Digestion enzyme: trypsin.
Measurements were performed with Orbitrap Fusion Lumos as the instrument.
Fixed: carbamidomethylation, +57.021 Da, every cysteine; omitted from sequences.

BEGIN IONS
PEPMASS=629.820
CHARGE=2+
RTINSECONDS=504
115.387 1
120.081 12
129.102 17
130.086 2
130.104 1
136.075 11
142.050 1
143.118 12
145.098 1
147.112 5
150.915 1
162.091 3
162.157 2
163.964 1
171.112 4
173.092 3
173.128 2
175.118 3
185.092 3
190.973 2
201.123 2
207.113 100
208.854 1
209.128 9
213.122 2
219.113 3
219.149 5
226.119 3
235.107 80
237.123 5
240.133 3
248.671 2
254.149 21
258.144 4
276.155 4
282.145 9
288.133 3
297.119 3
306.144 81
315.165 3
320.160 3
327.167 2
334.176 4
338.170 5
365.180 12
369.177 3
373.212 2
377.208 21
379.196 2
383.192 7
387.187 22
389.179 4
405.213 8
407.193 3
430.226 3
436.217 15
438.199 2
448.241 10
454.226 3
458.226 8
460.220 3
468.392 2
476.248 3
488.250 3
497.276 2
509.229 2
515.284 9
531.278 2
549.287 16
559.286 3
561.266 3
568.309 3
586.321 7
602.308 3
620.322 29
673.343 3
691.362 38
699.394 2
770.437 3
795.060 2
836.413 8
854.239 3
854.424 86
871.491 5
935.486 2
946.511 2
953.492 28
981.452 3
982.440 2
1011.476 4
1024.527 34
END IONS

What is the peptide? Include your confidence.
- SFAVYAATATEK (99%)

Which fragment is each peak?
a2 = 207.113, y8 = 854.424, b3 = 306.144, b2 = 235.107, y7 = 691.362, y10 = 1024.527, y6 = 620.322, y9 = 953.492, y1-H2O = 129.102, y5 = 549.287, internal-AV-CO = 143.118, imm. F = 120.081, imm. Y = 136.075, y4 = 448.241, b4 = 405.213, y8-H2O = 836.413, y1 = 147.112, y2 = 276.155, internal-AVY = 334.176, internal-AV = 171.112, y2-H2O = 258.144, y6-H2O = 602.308, internal-AT = 173.092, y4-H2O = 430.226, internal-FA = 219.113, internal-AATA = 315.165, b3-H2O = 288.133, internal-YAAT = 407.193, y5-H2O = 531.278, y9-H2O = 935.486, y1-NH3 = 130.086, y1-H2O iso1 = 130.104, internal-AT-CO = 145.098

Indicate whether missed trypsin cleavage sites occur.
None were missed.